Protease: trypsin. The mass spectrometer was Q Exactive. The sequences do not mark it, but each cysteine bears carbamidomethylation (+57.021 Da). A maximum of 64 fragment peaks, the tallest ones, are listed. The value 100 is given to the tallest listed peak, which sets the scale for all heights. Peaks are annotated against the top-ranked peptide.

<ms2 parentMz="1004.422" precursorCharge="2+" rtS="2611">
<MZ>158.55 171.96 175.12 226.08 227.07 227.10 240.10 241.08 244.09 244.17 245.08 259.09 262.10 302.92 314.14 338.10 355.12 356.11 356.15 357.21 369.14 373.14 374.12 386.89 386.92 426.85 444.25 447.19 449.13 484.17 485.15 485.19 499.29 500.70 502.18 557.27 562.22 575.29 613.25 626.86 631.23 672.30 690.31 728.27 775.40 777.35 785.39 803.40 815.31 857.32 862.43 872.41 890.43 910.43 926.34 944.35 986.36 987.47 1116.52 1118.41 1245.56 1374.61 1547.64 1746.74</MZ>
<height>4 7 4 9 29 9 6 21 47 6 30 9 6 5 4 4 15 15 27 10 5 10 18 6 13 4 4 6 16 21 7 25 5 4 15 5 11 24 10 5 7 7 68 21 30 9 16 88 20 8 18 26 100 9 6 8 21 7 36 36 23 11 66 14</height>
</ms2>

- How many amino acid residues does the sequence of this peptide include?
  Length: 17 residues.

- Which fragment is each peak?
  262.10 (y2 +EN); 1118.41 (y9); 357.21 (b3 +KLD); 444.25 (b4 +S); 575.29 (b5 +M); 690.31 (b6 +D); 803.40 (b7 +I); 890.43 (b8 +S); 987.47 (b9 +P); 1116.52 (b10 +E); 1245.56 (b11 +E); 1374.61 (b12 +E); 1746.74 (b15 +QDE); 244.09 (y2-H2O); 245.08 (y2-NH3); 373.14 (y3-H2O); 374.12 (y3-NH3); 557.27 (b5-H2O); 672.30 (b6-H2O); 785.39 (b7-H2O); 872.41 (b8-H2O); 775.40 (a7); 862.43 (a8); 227.10 (internal PE); 241.08 (internal EE-H2O); 259.09 (internal EE); 314.14 (internal SPE); 356.15 (internal PEE); 447.19 (internal LDSM); 449.13 (internal DSMD); 485.19 (internal PEEE); 502.18 (internal EEQD); 613.25 (internal PEEEQ); 728.27 (internal PEEEQD)

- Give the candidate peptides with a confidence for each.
  KLDSMDISPEEEQDEEN (prob. 99%)